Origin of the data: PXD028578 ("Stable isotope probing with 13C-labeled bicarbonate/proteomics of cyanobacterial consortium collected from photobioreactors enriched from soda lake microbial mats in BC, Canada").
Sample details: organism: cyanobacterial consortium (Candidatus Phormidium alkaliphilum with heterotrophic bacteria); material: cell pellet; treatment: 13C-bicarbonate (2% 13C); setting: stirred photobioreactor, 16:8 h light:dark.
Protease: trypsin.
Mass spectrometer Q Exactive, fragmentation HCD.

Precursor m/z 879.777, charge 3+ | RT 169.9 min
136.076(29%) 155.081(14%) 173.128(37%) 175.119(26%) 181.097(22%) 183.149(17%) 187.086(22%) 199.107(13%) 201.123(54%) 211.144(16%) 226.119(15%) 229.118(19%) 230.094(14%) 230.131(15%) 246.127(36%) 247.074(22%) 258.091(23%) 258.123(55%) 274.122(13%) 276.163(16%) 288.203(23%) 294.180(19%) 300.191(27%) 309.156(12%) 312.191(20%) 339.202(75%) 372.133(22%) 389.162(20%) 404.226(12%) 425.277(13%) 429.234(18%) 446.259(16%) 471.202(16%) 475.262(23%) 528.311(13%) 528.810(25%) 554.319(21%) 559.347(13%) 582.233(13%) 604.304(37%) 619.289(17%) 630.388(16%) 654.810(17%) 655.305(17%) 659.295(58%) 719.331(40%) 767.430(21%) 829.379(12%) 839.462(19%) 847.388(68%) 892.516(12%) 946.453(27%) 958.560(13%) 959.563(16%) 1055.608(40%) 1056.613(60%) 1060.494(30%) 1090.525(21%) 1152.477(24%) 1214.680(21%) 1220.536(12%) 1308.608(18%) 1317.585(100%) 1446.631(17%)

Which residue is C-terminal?
R = arginine.

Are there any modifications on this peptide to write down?
Yes, it is modified: carbamidomethylation on C14.

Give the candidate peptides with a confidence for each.
1. SLVEPLQPTLIEPC[Carbamidomethyl]NVQDEAQTR (almost certain, 99%)

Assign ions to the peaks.
175.119 is y1, 276.163 is y2, 404.226 is y3, 475.262 is y4, 604.304 is y5, 719.331 is y6, 847.388 is y7, 946.453 is y8, 1060.494 is y9, 1220.536 is y10, 1317.585 is y11, 659.295 is y11++, 1446.631 is y12, 201.123 is b2, 300.191 is b3, 429.234 is b4, 767.430 is b7, 829.379 is y7-H2O, 173.128 is a2, 294.180 is int. PTL-H2O, 312.191 is int. PTL, 339.202 is int. PLQ, 372.133 is int. PC[Carbamidomethyl]N, 425.277 is int. PTLI, 471.202 is int. PC[Carbamidomethyl]NV, 554.319 is int. PTLIE

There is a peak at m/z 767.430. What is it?
That peak, m/z 767.430, is b7: the first 7 residues (SLVEPLQ), charge 1+.

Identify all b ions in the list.
b2, b3, b4 and b7.